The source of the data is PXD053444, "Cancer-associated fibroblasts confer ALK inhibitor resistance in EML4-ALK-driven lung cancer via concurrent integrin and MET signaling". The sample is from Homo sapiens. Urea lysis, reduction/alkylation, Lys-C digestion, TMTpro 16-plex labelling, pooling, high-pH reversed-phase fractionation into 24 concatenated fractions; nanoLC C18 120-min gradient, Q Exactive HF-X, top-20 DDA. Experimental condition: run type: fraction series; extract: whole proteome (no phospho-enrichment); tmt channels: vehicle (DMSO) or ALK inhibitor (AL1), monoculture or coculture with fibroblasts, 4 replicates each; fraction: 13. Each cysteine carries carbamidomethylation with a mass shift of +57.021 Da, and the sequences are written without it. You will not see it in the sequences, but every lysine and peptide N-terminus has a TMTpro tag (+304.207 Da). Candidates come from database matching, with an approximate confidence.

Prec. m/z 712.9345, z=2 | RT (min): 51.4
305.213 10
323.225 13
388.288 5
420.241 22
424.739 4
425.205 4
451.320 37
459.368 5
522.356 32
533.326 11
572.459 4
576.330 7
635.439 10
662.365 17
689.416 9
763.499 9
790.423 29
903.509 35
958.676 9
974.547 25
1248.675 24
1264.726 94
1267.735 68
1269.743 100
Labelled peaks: {"y1": 451.320, "b5": 903.509, "y2": 522.356, "b4": 790.423, "b6": 974.547, "b1": 420.241, "b3": 662.365, "b2": 533.326, "y3": 635.439, "cleaved tag": 305.213, "y4": 763.499}
Suggested sequence: DLEQLAK
Reliability: 50%
Next best: DIEQIAK (50%)